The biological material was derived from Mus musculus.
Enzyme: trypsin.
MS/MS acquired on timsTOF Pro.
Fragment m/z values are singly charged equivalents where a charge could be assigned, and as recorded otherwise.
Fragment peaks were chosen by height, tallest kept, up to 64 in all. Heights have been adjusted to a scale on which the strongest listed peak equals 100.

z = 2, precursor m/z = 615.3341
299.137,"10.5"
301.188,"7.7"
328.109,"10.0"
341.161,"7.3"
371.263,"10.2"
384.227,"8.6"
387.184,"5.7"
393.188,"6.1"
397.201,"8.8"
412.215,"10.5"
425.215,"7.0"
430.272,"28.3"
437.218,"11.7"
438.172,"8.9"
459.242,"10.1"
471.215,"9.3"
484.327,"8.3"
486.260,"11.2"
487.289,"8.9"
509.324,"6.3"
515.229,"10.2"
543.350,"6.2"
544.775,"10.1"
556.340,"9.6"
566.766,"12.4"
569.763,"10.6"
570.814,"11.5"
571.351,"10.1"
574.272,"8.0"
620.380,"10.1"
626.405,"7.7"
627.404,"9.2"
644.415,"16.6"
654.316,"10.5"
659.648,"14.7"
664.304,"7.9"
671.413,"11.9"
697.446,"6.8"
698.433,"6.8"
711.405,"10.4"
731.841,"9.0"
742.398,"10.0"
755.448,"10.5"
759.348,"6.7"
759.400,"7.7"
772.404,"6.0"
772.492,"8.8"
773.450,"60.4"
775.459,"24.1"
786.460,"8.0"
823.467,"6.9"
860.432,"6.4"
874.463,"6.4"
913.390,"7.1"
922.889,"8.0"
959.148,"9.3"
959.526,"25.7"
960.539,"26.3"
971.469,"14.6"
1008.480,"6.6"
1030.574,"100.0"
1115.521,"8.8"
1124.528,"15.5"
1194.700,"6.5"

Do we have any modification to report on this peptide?
None.

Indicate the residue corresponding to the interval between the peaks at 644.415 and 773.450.
The gap amounts to 129.035; the matching residue is glutamate (E) at residue mass 129.043.

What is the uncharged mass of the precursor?
From (m/z − 1.00728) × 2 we get 1228.654 Da.

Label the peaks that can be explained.
y4 (430.27), y6 (644.42), y7 (773.45), y8 (959.53), y9 (1030.57), y6-18 (626.41), y7-18 (755.45), y10-18(2+) (570.81)

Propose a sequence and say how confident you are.
AQAWETLALAR (very strong, 99%)

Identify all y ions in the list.
y4, y6, y7, y8 and y9.

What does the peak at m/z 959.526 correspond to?
For m/z 959.526, the assignment is y8: the last 8 residues (WETLALAR), charge 1+.

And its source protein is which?
Solute carrier family 6, member 16 (Slc6a16, A0A1L1SR47), residues 75 to 85.